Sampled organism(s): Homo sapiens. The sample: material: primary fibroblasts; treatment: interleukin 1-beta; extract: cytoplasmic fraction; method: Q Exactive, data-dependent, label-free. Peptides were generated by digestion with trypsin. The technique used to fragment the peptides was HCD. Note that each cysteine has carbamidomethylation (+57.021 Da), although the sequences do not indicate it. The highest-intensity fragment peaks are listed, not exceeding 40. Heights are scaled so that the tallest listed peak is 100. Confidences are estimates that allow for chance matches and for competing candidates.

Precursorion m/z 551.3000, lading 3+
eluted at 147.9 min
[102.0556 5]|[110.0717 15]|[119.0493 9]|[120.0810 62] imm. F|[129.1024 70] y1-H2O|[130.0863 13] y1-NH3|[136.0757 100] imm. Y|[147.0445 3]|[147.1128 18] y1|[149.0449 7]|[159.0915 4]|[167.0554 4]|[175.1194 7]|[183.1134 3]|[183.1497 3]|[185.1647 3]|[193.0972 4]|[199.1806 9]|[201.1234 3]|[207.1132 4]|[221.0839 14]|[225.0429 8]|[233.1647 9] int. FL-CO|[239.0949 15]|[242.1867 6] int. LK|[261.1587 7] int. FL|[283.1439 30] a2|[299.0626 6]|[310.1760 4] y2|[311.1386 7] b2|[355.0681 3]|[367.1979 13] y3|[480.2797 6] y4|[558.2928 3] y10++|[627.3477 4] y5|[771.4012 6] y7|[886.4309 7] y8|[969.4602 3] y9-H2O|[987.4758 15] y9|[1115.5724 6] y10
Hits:
#1 YFLLKTDGSFIGYK 90%
Elemental formula: C81H118N16O21 | Calculated monoisotopic mass: 1650.8657 Da | Matched intensity: 75% | Bond coverage: 10 of 13 | Protein: RAC-gamma serine/threonine-protein kinase (AKT3, Q9Y243) | Organism: Homo sapiens | Neutral mass: 1650.878 Da